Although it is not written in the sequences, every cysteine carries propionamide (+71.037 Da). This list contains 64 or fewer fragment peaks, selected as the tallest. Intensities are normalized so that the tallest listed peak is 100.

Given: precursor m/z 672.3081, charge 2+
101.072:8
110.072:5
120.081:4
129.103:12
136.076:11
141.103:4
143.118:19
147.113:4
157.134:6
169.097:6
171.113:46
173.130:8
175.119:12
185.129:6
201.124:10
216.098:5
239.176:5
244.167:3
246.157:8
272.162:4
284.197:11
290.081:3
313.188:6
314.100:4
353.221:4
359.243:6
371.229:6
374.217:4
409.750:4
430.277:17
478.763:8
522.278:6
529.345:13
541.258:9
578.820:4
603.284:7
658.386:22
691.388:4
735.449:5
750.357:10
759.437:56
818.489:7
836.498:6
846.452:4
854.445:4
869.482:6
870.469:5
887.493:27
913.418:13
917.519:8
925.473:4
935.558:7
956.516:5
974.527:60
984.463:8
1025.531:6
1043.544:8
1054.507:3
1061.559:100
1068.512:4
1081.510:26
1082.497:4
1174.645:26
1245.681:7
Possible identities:
#1 DCEAYALQMTK | very likely, 90%
Calculated monoisotopic mass: 1342.5897 Da | Precursor error: +8.9 ppm | Matched intensity: 7% | Bond coverage: 5 of 10 | Protein match: Exosome RNA helicase MTR4 (MTREX, P42285) | Organism: Homo sapiens | Residues the ladder does not order: D1-C2, A6-T10
Fragment annotation:
| m/z | ion |
|---|---|
| 147.113 | y1 |
| 691.388 | y6 |
| 854.445 | y7 |
| 925.473 | y8 |
| 1054.507 | y9 |
| 290.081 | b2 |
| 129.103 | y1-H2O |
| 101.072 | Q immonium |
| 136.076 | Y immonium |

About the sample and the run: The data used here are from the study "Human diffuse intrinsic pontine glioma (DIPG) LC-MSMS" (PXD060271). organism=Homo sapiens. The protease used was trypsin. Fragmentation: HCD; instrument: Q Exactive HF.